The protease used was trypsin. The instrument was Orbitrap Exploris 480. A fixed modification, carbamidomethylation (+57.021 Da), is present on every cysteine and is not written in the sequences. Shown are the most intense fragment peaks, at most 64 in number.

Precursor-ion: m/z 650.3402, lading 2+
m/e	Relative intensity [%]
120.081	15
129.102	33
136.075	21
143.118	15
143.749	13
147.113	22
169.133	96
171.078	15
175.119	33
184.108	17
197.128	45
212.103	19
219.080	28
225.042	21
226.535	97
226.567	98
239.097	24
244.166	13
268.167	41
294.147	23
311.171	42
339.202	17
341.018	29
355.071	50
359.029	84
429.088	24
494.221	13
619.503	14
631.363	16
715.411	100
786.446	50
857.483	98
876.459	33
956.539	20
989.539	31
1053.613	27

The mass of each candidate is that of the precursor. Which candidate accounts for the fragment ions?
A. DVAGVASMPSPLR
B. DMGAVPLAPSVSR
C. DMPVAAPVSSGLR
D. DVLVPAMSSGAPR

The answer is DMPVAAPVSSGLR, option C.

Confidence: 99%
Assigned peaks: 175.119 -> y1 | 715.411 -> y7 | 786.446 -> y8 | 857.483 -> y9 | 1053.613 -> y11 | 219.080 -> a2 | 268.167 -> internal PVA | 339.202 -> internal PVAA